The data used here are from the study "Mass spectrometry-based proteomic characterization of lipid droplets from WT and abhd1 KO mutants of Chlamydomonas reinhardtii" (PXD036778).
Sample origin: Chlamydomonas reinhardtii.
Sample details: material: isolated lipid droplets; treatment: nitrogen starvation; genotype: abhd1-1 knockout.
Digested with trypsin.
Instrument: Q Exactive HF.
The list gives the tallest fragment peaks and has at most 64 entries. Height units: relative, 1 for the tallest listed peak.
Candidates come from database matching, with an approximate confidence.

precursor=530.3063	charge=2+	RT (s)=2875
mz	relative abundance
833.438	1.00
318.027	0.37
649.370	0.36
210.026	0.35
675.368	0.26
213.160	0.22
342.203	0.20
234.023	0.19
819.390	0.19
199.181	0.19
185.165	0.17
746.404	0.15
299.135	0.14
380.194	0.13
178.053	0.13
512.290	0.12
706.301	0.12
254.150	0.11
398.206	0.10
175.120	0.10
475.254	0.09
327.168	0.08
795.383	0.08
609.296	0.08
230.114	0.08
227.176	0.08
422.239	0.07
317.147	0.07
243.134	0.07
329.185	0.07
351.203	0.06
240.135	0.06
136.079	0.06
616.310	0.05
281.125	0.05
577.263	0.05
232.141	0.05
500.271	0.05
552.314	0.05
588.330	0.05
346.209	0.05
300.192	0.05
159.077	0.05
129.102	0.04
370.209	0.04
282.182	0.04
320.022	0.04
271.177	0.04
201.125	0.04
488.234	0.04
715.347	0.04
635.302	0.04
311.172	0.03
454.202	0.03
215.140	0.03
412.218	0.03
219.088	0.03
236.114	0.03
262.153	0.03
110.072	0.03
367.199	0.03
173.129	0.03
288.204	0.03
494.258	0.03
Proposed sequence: LLSASLEQAK
Est. probability: 99%
Alternative assignments: n/a
Formula: C46H82N12O16; Monoisotopic mass: 1058.5972 Da; Intensity explained: 29%; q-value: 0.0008; Protein: Uncharacterized protein (CHLRE_09g405500v5, A0A2K3DF70); Protein positions: 140-149; Organism: Chlamydomonas reinhardtii; Measured neutral mass: 1058.598 Da
Fragment matches: 346.209 -> y3 | 475.254 -> y4 | 675.368 -> y6 | 746.404 -> y7 | 833.438 -> y8 | 227.176 -> b2 | 129.102 -> y1-H2O | 201.125 -> y2-NH3 | 329.185 -> y3-NH3 | 199.181 -> a2